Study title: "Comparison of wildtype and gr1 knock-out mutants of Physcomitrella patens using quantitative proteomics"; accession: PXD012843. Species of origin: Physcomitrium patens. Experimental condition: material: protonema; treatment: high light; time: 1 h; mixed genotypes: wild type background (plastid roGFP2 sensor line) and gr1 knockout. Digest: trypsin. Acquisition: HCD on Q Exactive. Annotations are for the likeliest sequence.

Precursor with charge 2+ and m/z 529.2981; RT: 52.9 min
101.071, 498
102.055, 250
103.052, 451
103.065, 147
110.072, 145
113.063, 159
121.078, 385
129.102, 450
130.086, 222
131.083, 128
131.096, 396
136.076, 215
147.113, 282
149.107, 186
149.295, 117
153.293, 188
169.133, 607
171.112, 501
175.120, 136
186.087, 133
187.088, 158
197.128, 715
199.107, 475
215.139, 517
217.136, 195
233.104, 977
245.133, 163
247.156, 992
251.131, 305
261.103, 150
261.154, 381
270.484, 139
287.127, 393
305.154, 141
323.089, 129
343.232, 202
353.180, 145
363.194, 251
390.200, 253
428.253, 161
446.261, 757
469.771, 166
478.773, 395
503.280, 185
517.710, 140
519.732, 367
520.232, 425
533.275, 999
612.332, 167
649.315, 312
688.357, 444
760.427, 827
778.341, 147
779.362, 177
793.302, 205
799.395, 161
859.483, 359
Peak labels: 446.261 y4; 171.112 a2; 101.071 imm Q; 199.107 b2; 129.102 y1-H2O; 478.773 y9++; 859.483 y8; 147.113 y1; 130.086 y1-NH3; 612.332 b6; 469.771 y9-H2O++; 428.253 y4-H2O
Proposed sequence: TPVSQVPTTK
Assignment confidence: 99%
Modified residues: none | Formula: C46H80N12O16 | Calculated monoisotopic mass: 1056.5815 Da | Share of listed intensity explained: 24% | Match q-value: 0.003 | Protein match: asparagine--tRNA ligase (LOC112290228, A0A2K1LB12) | Location: 324-333 | Protein's organism: Physcomitrium patens